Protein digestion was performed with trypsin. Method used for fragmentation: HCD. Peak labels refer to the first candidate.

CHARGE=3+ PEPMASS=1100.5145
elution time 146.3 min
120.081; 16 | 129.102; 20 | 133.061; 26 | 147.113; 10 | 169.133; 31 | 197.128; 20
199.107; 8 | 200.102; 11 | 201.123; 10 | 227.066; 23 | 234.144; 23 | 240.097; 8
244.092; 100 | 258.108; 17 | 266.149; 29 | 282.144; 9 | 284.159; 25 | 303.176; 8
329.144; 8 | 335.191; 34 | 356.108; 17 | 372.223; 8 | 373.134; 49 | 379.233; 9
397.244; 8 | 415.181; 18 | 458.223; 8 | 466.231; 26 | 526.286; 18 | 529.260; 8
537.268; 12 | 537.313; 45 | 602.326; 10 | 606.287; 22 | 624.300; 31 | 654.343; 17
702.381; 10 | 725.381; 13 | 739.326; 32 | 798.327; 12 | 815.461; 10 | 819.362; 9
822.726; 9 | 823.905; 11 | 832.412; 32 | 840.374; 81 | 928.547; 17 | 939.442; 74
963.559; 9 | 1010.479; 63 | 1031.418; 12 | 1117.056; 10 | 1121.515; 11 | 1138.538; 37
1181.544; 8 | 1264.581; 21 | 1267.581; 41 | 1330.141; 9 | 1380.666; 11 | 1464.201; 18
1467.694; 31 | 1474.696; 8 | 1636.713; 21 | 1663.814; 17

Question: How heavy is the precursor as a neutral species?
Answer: The m/z less the proton mass (1.00728), all multiplied by 3, is 3298.522 Da.

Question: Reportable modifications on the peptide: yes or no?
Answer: The answer is no.

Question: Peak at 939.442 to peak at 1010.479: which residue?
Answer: A difference of 71.037 is observed; it matches alanine (A), residue mass 71.037.

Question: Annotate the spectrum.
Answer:
147.11,y1
234.14,y2
335.19,y3
466.23,y4
537.27,y5
624.30,y6
739.33,y7
840.37,y8
939.44,y9
1010.48,y10
1138.54,y11
1267.58,y12
1380.67,y13
1467.69,y14
1663.81,y16
832.41,y16++
1464.20,y27++
244.09,b2
373.13,b3
1636.71,b14
129.10,y1-H2O
606.29,y6-H2O
1121.52,y11-NH3
823.91,y16-NH3++
227.07,b2-NH3
356.11,b3-NH3
169.13,internal PV-CO
197.13,internal PV
199.11,internal PT
200.10,internal QA
201.12,internal SL
240.10,internal QE-H2O
258.11,internal QE
266.15,internal PVS-H2O
284.16,internal PVS
329.14,internal EQA
397.24,internal PVSL
415.18,internal PTTD
458.22,internal SLEQ
526.29,internal PVSLE
654.34,internal PVSLEQ
120.08,F immonium

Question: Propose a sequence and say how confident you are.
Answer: DQEPTTDMLKQDSFPVSLEQAVTDSAMTSK (99%)

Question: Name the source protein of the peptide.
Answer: Microtubule-associated protein 2 (MAP2, P11137), residues 486 to 515.

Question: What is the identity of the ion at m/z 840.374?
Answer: The peak at m/z 840.374 is assigned to y8, which represents the last 8 residues (TDSAMTSK), charge 1+.

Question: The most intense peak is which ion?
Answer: Peak m/z 244.092 -> b2: the first 2 residues (DQ), charge 1+.

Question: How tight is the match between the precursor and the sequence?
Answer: By calculation the m/z is 1100.5146, which means an error of -0.1 ppm.